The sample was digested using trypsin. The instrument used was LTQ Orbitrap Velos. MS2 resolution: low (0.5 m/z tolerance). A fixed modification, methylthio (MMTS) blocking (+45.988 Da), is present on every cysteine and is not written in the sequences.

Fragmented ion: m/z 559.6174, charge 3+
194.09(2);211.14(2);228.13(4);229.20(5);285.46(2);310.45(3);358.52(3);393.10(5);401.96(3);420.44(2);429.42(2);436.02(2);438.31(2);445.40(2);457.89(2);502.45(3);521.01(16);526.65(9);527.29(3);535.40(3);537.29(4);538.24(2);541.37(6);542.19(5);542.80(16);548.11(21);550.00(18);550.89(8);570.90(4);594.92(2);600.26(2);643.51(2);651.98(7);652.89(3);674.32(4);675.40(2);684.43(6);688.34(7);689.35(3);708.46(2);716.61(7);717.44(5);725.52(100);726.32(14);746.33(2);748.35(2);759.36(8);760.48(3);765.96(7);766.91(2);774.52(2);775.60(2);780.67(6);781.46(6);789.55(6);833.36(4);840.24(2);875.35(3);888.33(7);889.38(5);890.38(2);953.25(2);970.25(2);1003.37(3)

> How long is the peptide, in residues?
Residues: 13.

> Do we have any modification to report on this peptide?
Modifications to report: none.

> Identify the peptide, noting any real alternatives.
VQFNKEEQHVQYK
ID confidence: 0.99

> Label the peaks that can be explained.
y4 (537.29), y5 (674.32), y6(2+) (401.96), y9(2+) (594.92), y10(2+) (651.98), y11(2+) (725.52), y12(2+) (789.55), y12(3+) (526.65), b2 (228.13), b7 (875.35), b8 (1003.37), b8(2+) (502.45), b9(2+) (570.90), b11(2+) (684.43), b12(2+) (765.96), b2-17 (211.14), y12-18(3+) or y12-17(3+) (521.01), y4 iso1 (538.24), y5 iso1 (675.40)

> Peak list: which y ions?
y4, y5, y6, y9, y10, y11 and y12.